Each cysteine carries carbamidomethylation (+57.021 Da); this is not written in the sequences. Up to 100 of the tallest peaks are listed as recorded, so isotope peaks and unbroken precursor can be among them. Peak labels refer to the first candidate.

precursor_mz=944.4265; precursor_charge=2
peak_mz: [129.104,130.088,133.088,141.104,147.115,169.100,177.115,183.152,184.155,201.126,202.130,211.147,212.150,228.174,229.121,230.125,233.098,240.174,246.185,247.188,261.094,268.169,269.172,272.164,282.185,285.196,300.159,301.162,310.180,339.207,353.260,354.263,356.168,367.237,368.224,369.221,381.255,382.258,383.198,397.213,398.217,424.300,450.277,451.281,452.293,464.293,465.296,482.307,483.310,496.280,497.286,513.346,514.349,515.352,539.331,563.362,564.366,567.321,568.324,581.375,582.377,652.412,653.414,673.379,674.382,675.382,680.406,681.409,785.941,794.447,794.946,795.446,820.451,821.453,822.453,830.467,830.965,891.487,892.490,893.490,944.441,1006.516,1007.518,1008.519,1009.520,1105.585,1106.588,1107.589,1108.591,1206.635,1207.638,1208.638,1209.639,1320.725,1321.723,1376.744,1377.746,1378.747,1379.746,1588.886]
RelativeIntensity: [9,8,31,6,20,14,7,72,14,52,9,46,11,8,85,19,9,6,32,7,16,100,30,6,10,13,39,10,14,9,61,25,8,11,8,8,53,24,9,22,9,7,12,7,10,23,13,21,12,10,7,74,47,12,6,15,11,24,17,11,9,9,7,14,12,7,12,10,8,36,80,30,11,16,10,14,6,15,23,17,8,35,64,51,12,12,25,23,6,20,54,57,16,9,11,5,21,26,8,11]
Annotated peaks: 147.12 = y(1), 246.19 = y(2), 261.09 = b(2), 129.10 = y(1)-H2O, 130.09 = y(1)-NH3, 228.17 = y(2)-H2O, 356.17 = b(3)-H2O, 233.10 = a(2), 247.19 = y(2) isotope
Candidates, best first: {"EMLADVEDSMMENFVK": "very likely, 90%"}
Modified residues: none | Formula: C79H126N18O29S3 | Monoisotopic mass: 1886.8100 Da | Protein match: HD domain-containing protein (CKN69_00415, A0A2R7ZY34) | Species: Carnobacterium divergens | Order not fixed by the main ion series: E1-M2, L3-F14

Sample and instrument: The sample: material: bacterial cells; medium: meat simulation medium; time: exponential growth phase. enzyme=trypsin. The fragmentation method was HCD, and the measurements were made on Q Exactive HF-X.